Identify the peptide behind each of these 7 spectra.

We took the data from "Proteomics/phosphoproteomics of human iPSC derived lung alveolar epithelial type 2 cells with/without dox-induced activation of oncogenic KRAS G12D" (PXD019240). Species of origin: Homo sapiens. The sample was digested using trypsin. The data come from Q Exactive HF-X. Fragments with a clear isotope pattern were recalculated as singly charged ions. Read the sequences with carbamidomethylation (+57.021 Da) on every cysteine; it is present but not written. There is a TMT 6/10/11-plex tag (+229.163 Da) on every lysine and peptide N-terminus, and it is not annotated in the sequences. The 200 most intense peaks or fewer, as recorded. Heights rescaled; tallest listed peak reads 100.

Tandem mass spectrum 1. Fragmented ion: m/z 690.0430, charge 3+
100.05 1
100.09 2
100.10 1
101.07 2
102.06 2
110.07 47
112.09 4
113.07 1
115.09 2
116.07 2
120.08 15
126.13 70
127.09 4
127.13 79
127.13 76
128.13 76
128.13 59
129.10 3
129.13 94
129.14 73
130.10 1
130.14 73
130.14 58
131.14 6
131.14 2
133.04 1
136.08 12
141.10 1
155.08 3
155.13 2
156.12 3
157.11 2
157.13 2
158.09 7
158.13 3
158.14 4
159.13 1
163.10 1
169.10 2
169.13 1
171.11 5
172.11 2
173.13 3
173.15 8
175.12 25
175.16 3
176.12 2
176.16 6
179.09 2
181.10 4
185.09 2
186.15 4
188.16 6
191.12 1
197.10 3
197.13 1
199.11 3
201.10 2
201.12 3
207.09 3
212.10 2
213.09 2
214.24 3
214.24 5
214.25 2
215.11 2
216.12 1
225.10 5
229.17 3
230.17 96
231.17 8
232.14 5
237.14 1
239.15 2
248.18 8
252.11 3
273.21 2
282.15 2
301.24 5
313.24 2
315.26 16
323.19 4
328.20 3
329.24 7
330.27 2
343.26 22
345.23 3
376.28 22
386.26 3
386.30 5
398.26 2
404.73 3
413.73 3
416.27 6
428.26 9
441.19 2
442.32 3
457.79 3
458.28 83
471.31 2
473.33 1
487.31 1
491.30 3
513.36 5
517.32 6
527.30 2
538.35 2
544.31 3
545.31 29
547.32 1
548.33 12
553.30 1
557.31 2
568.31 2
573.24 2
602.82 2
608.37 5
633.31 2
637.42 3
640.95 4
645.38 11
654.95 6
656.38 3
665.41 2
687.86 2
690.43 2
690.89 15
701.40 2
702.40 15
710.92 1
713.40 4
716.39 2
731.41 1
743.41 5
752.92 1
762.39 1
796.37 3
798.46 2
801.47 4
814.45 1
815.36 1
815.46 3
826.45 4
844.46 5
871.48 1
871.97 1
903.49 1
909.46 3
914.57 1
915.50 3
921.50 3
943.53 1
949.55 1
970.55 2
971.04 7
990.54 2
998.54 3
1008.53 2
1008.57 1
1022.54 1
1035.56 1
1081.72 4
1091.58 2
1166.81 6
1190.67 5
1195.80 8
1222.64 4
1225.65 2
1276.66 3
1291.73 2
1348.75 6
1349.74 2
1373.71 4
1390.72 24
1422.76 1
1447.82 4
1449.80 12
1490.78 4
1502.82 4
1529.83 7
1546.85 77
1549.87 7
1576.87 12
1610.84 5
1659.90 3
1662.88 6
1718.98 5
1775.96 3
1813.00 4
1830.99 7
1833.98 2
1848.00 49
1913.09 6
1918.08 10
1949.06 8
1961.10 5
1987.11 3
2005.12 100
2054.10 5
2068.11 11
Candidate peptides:
  LDPTGTFEKEM(ox)IGR (0.99)
Precursor error: -0.2 ppm
Backbone bonds with an ion: 10 of 13
Protein's organism: Homo sapiens
Ions assigned: y1 at 175.12 | y2 at 232.14 | y3 at 345.23 | y12 at 1610.84 | b1 at 343.26 | b2 at 458.28 | b4 at 656.38 | b5 at 713.40 | b6 at 814.45 | b9 at 1447.82 | b10 at 1576.87 | y1-H2O at 157.11 | y1-NH3 at 158.09 | y2-NH3 at 215.11 | y3-NH3 at 328.20 | y4-CH4SO at 428.26 | y5-CH4SO at 557.31 | y6-CH4SO at 914.57 | y8-CH4SO at 1190.67 | y9-CH4SO at 1291.73 | y10-CH4SO at 1348.75 | y11-CH4SO at 1449.80 | y12-CH4SO at 1546.85 | b11-CH4SO at 1659.90 | a1 at 315.26 | prec at 2068.11 | imm. E at 102.06 | imm. R-NH3 at 112.09 | imm. F at 120.08 | tag ion at 230.17 | tag reporter at 126.13 | tag reporter at 127.13 | tag reporter at 127.13 | tag reporter at 128.13 | tag reporter at 128.13 | tag reporter at 129.13 | tag reporter at 129.14 | tag reporter at 130.14 | tag reporter at 130.14 | tag reporter at 131.14 | tag reporter at 131.14 | y1 iso1 at 176.12 | tag ion iso1 at 231.17 | y10-CH4SO iso1 at 1349.74

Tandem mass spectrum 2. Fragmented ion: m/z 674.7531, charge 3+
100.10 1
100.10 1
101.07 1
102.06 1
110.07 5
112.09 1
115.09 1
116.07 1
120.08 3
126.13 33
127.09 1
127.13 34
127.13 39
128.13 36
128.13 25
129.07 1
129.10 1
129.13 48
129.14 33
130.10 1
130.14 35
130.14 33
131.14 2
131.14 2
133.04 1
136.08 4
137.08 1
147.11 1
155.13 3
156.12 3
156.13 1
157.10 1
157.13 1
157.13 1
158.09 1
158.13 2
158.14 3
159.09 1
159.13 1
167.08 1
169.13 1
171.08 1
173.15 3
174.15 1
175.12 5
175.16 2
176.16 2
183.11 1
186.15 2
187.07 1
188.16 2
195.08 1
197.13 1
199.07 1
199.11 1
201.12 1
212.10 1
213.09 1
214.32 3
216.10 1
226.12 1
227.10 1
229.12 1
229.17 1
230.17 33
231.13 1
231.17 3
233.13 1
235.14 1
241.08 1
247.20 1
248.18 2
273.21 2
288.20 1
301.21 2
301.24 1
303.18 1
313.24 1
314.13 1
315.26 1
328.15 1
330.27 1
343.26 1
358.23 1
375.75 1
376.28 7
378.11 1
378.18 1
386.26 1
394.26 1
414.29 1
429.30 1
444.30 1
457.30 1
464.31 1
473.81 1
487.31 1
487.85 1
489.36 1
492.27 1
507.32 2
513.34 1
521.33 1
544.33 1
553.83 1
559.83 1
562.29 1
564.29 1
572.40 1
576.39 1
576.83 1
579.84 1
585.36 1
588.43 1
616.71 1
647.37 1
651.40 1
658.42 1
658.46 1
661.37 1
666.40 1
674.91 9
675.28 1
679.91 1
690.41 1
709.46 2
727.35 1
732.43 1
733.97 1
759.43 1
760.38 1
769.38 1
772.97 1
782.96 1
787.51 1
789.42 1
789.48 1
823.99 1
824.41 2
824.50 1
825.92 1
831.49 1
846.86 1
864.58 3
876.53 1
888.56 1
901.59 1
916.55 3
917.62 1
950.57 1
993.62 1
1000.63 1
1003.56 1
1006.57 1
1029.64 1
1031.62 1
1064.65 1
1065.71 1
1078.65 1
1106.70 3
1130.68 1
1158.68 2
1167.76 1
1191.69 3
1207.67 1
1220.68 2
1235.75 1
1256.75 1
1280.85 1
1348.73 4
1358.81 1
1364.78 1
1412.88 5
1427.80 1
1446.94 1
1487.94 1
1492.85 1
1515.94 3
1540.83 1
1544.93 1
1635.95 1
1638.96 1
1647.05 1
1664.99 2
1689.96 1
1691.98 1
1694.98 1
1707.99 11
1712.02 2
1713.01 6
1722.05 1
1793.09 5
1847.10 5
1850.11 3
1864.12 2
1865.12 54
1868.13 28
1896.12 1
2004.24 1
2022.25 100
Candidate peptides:
  AKEELEKMK (0.90)
Precursor error: +0.4 ppm
Backbone bonds with an ion: 8 of 8
Protein's organism: Homo sapiens
Ions assigned: y1 at 376.28 | y2 at 507.32 | y3 at 864.58 | y4 at 993.62 | y5 at 1106.70 | y6 at 1235.75 | y7 at 1364.78 | y8 at 1722.05 | b1 at 301.21 | b2 at 658.46 | b3 at 787.51 | b3++ at 394.26 | b4 at 916.55 | b5 at 1029.64 | b6 at 1158.68 | b6++ at 579.84 | b7 at 1515.94 | b8++ at 823.99 | a1 at 273.21 | a4 at 888.56 | a6 at 1130.68 | a7 at 1487.94 | prec at 2022.25 | imm. E at 102.06 | tag ion at 230.17 | tag reporter at 126.13 | tag reporter at 127.13 | tag reporter at 127.13 | tag reporter at 128.13 | tag reporter at 128.13 | tag reporter at 129.13 | tag reporter at 129.14 | tag reporter at 130.14 | tag reporter at 130.14 | tag reporter at 131.14 | tag reporter at 131.14 | tag ion iso1 at 231.17 | b8++ iso1 at 824.50

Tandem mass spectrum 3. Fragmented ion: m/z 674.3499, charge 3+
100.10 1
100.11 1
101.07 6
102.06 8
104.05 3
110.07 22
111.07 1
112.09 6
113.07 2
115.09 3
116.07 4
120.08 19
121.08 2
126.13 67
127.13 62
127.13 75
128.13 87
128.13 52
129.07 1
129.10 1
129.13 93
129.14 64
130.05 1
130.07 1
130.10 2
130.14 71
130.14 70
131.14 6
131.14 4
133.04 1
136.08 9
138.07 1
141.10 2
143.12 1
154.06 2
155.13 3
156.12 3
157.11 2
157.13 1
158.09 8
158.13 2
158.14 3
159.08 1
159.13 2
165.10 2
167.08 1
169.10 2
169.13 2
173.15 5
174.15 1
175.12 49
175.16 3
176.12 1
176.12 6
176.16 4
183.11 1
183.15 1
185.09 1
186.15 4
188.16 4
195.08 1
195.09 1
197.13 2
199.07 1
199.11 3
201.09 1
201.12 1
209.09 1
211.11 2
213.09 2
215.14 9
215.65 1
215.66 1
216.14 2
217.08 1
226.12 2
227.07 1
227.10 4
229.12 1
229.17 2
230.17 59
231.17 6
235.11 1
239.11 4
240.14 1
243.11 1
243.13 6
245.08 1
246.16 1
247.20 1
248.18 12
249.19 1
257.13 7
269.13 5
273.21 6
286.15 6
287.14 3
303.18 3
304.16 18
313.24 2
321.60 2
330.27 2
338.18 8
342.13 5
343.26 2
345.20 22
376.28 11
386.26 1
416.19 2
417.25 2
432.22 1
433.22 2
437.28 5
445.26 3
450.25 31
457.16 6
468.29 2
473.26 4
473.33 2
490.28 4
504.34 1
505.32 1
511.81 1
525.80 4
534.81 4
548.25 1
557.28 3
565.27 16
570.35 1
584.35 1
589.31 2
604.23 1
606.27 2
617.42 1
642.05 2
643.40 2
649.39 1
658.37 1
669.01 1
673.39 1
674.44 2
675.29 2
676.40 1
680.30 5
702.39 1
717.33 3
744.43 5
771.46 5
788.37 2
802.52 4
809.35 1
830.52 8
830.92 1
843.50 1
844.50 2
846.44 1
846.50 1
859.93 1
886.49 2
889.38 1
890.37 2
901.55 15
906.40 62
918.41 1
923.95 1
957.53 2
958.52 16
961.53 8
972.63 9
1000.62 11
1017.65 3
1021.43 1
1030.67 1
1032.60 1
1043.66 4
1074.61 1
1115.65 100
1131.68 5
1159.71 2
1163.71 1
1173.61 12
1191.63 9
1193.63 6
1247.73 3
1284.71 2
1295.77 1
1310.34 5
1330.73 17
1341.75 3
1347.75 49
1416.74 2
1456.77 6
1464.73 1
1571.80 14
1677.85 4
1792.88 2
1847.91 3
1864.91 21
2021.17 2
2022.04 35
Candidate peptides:
  DQKAVDPEDDFQR (0.99)
Precursor error: +0.6 ppm
Backbone bonds with an ion: 12 of 12
Protein's organism: Homo sapiens
Ions assigned: y1 at 175.12 | y2 at 303.18 | y3 at 450.25 | y4 at 565.27 | y5 at 680.30 | y6 at 809.35 | y7 at 906.40 | y8 at 1021.43 | b1 at 345.20 | b2 at 473.26 | b3 at 830.52 | b4 at 901.55 | b5 at 1000.62 | b6 at 1115.65 | b8 at 1341.75 | b9 at 1456.77 | b10 at 1571.80 | y1-H2O at 157.11 | y1-NH3 at 158.09 | y2-NH3 at 286.15 | y3-NH3 at 433.22 | y4-NH3 at 548.25 | a2 at 445.26 | a3 at 802.52 | a5 at 972.63 | internal DP-CO at 185.09 | internal PE-CO at 199.11 | internal PE-H2O at 209.09 | internal DP at 213.09 | internal ED-CO at 217.08 | internal ED-H2O at 227.07 | internal PE at 227.10 | internal ED at 245.08 | internal DPE at 342.13 | internal DPED at 457.16 | internal PEDDF at 604.23 | internal KAVD at 643.40 | imm. Q at 101.07 | imm. E at 102.06 | imm. R-NH3 at 112.09 | imm. F at 120.08 | tag ion at 230.17 | tag reporter at 126.13 | tag reporter at 127.13 | tag reporter at 127.13 | tag reporter at 128.13 | tag reporter at 128.13 | tag reporter at 129.13 | tag reporter at 129.14 | tag reporter at 130.14 | tag reporter at 130.14 | tag reporter at 131.14 | tag reporter at 131.14 | imm. F iso1 at 121.08 | y1 iso1 at 176.12 | tag ion iso1 at 231.17

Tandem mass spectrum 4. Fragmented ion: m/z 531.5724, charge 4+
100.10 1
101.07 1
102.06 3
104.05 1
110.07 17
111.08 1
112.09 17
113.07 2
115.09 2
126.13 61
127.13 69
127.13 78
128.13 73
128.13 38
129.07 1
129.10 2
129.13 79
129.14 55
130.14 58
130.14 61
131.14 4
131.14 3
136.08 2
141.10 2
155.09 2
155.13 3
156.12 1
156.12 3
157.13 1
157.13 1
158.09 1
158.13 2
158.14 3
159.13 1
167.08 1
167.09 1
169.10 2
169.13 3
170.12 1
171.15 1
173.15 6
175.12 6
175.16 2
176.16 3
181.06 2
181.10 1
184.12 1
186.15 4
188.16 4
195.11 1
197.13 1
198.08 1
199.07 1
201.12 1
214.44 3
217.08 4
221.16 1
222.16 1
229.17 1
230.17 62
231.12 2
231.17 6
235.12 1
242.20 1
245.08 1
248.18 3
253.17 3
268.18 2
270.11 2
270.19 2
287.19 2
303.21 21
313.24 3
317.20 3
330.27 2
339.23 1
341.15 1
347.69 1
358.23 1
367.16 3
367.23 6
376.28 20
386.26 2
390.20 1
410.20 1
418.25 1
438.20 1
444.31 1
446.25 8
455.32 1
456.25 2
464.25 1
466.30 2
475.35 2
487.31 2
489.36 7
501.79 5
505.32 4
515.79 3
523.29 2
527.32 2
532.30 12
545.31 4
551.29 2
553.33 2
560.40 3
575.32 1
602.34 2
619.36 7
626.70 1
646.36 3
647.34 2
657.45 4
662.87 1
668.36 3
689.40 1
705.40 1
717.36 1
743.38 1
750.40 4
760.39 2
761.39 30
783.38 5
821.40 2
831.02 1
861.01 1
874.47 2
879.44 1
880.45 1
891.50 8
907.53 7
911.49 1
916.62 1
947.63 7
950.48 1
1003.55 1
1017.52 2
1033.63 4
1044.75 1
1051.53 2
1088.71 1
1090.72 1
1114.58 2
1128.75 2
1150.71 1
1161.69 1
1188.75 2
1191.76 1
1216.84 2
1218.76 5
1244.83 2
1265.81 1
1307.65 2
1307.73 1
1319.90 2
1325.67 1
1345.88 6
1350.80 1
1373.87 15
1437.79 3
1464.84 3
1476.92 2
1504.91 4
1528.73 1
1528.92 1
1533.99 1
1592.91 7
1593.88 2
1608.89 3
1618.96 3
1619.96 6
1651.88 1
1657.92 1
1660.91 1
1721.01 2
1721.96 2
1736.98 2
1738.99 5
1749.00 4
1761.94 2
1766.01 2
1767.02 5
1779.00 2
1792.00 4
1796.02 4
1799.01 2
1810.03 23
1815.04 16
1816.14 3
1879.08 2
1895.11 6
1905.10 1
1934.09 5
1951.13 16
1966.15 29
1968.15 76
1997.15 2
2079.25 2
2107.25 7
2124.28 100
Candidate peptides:
  GAKKTAEMNEK (0.90)
Precursor error: +0.6 ppm
Backbone bonds with an ion: 9 of 10
Protein's organism: Homo sapiens
Ions assigned: y1 at 376.28 | y2 at 505.32 | y2++ at 253.17 | y3 at 619.36 | y4 at 750.40 | y5 at 879.44 | y6 at 950.48 | y7 at 1051.53 | b1 at 287.19 | b2 at 358.23 | b6 at 1244.83 | b7 at 1373.87 | b8 at 1504.91 | b9 at 1618.96 | y2-H2O at 487.31 | y3-NH3 at 602.34 | a6 at 1216.84 | a7 at 1345.88 | a8 at 1476.92 | prec-NH3++++ at 527.32 | imm. E at 102.06 | imm. M at 104.05 | tag ion at 230.17 | tag reporter at 126.13 | tag reporter at 127.13 | tag reporter at 127.13 | tag reporter at 128.13 | tag reporter at 128.13 | tag reporter at 129.13 | tag reporter at 129.14 | tag reporter at 130.14 | tag reporter at 130.14 | tag reporter at 131.14 | tag reporter at 131.14 | tag ion iso1 at 231.17 | y5 iso1 at 880.45

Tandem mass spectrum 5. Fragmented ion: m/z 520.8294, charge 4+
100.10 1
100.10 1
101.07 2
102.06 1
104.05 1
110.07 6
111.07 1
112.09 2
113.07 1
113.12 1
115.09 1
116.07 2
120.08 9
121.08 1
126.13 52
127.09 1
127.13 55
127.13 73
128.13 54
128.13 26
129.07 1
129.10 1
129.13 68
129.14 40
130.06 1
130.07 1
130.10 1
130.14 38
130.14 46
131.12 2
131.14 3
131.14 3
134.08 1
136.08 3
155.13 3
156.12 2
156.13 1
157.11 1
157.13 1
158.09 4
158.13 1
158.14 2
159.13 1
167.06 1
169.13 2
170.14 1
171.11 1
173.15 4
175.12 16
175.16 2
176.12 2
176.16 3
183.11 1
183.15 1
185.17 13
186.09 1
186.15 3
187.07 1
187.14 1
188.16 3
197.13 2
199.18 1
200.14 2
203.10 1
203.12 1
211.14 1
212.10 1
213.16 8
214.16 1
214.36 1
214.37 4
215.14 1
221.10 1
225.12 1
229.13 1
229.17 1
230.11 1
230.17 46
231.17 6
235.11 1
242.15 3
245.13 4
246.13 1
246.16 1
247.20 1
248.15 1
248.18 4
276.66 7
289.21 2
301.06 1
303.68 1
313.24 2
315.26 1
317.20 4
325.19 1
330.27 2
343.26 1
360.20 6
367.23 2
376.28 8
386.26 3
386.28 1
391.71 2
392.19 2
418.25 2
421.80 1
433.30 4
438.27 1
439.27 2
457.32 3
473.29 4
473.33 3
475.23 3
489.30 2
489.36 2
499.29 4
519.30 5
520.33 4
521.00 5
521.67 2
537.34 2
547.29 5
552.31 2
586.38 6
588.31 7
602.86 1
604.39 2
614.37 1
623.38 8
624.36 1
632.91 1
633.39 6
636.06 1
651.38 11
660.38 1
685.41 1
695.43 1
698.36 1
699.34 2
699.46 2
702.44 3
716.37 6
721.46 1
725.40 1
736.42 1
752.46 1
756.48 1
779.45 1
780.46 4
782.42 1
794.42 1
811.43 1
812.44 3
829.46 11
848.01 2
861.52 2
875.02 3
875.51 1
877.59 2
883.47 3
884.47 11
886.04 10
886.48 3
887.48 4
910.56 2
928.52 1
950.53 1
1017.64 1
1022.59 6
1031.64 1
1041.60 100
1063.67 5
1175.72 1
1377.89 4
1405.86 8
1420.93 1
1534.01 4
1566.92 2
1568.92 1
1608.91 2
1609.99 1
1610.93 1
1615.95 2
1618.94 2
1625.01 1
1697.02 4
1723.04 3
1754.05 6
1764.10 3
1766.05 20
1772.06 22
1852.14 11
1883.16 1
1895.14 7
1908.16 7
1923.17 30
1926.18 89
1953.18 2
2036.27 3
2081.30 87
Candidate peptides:
  STEIKWKSGK (0.90)
Precursor error: +1.0 ppm
Backbone bonds with an ion: 8 of 9
Protein's organism: Homo sapiens
Ions assigned: y1 at 376.28 | y2 at 433.30 | y4 at 877.59 | y5 at 1063.67 | y6 at 1420.93 | y7 at 1534.01 | y9 at 1764.10 | b1 at 317.20 | b2 at 418.25 | b3 at 547.29 | b4 at 660.38 | b5 at 1017.64 | a1 at 289.21 | imm. E at 102.06 | tag ion at 230.17 | tag reporter at 126.13 | tag reporter at 127.13 | tag reporter at 127.13 | tag reporter at 128.13 | tag reporter at 128.13 | tag reporter at 129.13 | tag reporter at 129.14 | tag reporter at 130.14 | tag reporter at 130.14 | tag reporter at 131.14 | tag reporter at 131.14 | tag ion iso1 at 231.17

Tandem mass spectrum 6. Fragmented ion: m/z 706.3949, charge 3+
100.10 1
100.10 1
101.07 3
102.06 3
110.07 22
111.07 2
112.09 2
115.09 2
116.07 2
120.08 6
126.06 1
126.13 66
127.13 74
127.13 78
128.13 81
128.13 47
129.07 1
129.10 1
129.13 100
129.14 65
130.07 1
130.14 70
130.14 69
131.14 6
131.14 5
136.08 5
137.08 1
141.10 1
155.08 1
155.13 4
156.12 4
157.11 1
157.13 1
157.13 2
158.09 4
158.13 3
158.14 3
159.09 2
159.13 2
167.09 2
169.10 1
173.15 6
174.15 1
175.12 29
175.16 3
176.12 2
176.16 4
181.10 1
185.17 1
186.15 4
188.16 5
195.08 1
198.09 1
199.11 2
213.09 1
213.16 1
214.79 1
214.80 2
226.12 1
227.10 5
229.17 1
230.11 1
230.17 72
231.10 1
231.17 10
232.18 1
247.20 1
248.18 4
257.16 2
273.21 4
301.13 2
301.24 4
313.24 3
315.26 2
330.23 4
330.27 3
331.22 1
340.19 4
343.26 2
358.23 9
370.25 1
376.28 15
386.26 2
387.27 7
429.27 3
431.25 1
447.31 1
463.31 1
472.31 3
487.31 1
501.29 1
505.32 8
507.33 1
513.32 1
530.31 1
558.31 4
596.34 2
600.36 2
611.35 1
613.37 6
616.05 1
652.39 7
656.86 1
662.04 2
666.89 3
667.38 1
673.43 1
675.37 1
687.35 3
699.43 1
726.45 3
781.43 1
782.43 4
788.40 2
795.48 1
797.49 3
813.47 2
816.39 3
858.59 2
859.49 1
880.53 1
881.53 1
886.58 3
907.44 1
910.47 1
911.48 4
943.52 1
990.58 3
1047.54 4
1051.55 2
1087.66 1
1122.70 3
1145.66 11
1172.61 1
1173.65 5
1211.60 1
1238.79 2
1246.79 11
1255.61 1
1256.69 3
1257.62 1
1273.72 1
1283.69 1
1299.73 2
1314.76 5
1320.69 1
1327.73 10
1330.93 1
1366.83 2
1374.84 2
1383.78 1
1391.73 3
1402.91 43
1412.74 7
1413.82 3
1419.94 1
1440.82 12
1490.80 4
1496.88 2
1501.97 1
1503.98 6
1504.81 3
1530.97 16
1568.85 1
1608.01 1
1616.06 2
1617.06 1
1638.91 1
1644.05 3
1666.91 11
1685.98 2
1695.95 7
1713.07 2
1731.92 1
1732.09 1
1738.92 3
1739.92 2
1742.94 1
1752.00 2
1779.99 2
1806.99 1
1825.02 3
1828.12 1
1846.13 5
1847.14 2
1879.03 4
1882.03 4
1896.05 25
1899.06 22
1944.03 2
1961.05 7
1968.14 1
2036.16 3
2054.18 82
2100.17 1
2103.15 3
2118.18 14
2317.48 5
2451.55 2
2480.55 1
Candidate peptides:
  QAEEEKM(ox)ALPELVR (0.90)
Precursor error: +1.2 ppm
Backbone bonds with an ion: 11 of 13
Protein's organism: Homo sapiens
Ions assigned: y1 at 175.12 | y3 at 387.27 | y5 at 613.37 | y6 at 726.45 | y7 at 797.49 | b1 at 358.23 | b2 at 429.27 | b3 at 558.31 | b4 at 687.35 | b5 at 816.39 | b6 at 1173.65 | b7 at 1320.69 | b8 at 1391.73 | b9 at 1504.81 | y1-H2O at 157.11 | y1-NH3 at 158.09 | y2-NH3 at 257.16 | y3-NH3 at 370.25 | y5-NH3 at 596.34 | y8-CH4SO at 880.53 | y10-CH4SO at 1366.83 | y13-CH4SO at 1695.95 | y13-NH3 at 1742.94 | b7-CH4SO at 1256.69 | b8-CH4SO at 1327.73 | b9-CH4SO at 1440.82 | b11-CH4SO at 1666.91 | b12-CH4SO at 1779.99 | a1 at 330.23 | a3 at 530.31 | a5 at 788.40 | a6 at 1145.66 | imm. Q at 101.07 | imm. E at 102.06 | imm. R-NH3 at 112.09 | tag ion at 230.17 | tag reporter at 126.13 | tag reporter at 127.13 | tag reporter at 127.13 | tag reporter at 128.13 | tag reporter at 128.13 | tag reporter at 129.13 | tag reporter at 129.14 | tag reporter at 130.14 | tag reporter at 130.14 | tag reporter at 131.14 | tag reporter at 131.14 | y1 iso1 at 176.12 | tag ion iso1 at 231.17 | tag ion iso2 at 232.18 | y8-CH4SO iso1 at 881.53

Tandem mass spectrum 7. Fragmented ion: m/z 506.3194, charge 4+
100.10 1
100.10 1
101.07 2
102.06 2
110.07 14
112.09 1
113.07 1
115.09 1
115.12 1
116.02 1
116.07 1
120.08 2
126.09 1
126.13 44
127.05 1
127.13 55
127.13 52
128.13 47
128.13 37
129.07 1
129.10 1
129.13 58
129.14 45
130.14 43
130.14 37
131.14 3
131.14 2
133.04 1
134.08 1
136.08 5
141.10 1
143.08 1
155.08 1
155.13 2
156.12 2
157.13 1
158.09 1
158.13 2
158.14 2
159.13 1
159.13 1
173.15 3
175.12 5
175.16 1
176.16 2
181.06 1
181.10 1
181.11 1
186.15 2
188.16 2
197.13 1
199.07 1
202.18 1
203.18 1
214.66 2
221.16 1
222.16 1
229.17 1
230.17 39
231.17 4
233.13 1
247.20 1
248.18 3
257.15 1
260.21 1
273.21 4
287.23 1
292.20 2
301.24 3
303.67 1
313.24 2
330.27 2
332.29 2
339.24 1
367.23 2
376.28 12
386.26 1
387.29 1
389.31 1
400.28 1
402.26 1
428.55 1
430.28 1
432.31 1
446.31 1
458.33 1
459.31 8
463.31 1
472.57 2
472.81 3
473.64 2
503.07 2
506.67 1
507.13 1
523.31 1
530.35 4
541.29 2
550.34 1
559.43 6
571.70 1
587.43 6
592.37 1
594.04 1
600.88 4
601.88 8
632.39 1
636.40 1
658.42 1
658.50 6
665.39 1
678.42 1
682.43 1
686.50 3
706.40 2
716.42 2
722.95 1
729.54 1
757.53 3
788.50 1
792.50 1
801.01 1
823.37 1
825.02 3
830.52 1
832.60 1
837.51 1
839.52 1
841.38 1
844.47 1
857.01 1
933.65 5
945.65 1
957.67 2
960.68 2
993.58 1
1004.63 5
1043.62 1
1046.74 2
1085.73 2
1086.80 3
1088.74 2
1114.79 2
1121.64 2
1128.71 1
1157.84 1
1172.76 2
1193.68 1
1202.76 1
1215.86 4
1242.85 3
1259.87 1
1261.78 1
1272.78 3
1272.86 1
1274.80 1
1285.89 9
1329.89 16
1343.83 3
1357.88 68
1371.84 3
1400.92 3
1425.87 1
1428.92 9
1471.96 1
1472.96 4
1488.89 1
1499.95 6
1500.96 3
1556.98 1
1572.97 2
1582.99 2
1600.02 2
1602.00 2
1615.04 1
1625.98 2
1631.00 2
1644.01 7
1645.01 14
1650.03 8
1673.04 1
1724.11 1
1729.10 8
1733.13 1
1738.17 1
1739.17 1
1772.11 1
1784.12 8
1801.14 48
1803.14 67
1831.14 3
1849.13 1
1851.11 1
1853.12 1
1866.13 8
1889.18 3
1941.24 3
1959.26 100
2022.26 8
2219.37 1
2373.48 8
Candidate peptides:
  KVAKQDAAM(ox)K (0.99)
Precursor error: +0.3 ppm
Backbone bonds with an ion: 9 of 9
Protein's organism: Homo sapiens
Ions assigned: y1 at 376.28 | y2 at 523.31 | y4 at 665.39 | b1 at 587.43 | b2 at 686.50 | b3 at 757.53 | b4 at 1114.79 | b5 at 1242.85 | b6 at 1357.88 | b7 at 1428.92 | b8 at 1499.95 | y2-CH4SO at 459.31 | y3-CH4SO at 530.35 | y5-CH4SO at 716.42 | y6-CH4SO at 844.47 | y8-CH4SO at 1272.78 | y9-CH4SO at 1371.84 | b9-CH4SO at 1582.99 | a1 at 559.43 | a2 at 658.50 | a3 at 729.54 | a4 at 1086.80 | a6 at 1329.89 | a7 at 1400.92 | a8 at 1471.96 | prec at 2022.26 | imm. Q at 101.07 | tag ion at 230.17 | tag reporter at 126.13 | tag reporter at 127.13 | tag reporter at 127.13 | tag reporter at 128.13 | tag reporter at 128.13 | tag reporter at 129.13 | tag reporter at 129.14 | tag reporter at 130.14 | tag reporter at 130.14 | tag reporter at 131.14 | tag reporter at 131.14 | tag ion iso1 at 231.17 | b8 iso1 at 1500.96